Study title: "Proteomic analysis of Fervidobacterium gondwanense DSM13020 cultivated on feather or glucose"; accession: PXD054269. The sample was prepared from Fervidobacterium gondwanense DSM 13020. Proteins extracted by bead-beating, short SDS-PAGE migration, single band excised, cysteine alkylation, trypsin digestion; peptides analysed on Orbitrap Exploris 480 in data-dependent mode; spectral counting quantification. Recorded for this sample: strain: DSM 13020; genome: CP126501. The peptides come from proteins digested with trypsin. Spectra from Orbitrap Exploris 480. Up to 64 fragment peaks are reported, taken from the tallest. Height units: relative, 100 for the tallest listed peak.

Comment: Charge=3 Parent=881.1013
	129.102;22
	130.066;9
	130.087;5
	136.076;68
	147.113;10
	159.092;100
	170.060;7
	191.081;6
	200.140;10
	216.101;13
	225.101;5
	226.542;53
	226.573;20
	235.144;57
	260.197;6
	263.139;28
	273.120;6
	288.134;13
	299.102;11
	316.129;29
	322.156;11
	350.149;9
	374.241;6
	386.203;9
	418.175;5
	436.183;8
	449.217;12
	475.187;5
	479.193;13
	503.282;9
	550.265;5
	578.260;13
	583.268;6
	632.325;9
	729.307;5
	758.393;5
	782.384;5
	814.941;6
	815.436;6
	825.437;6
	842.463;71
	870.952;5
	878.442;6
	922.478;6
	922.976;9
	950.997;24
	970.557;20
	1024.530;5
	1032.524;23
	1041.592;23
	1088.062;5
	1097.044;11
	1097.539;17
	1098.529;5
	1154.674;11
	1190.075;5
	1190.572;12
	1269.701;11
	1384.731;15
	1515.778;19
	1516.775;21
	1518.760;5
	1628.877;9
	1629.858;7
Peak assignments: y1-H2O = 129.102, y1-NH3 = 130.087, Y immonium = 136.076, y1 = 147.113, W immonium = 159.092, int. AK = 200.140, a2 = 235.144, y2 = 260.197, b2 = 263.139, int. GSQ = 273.120, int. WE-CO = 288.134, int. WE = 316.129, int. YW-CO = 322.156, int. YW = 350.149, y3 = 374.241, int. GSQI = 386.203, int. YGSQ = 436.183, b3 = 449.217, int. IMDD = 475.187, int. YWE = 479.193, y4 = 503.282, a4 = 550.265, b4 = 578.260, y5 = 632.325, y13 2+ = 758.393, y14 2+ = 814.941, y14 2+ 13C = 815.436, y7-NH3 = 825.437, y7 = 842.463, y16 2+ = 922.478, y16 2+ 13C = 922.976, y17 2+ = 950.997, y8 = 970.557, y18 2+ = 1032.524, y9 = 1041.592, y19 2+ = 1097.044, y19 2+ 13C = 1097.539, y10 = 1154.674, y20 2+ = 1190.075, y20 2+ 13C = 1190.572, y11 = 1269.701, y12 = 1384.731, y13 = 1515.778, y13 13C = 1516.775, y14 = 1628.877
Match: VYWEYGSQIMDDIAKPIEENIK
Match confidence: secure
Chemical formula: C120H181N27O38S
Calculated mass: 2640.2782 Da
Precursor error: +1.5 ppm
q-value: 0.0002
Taxon: Fervidobacterium gondwanense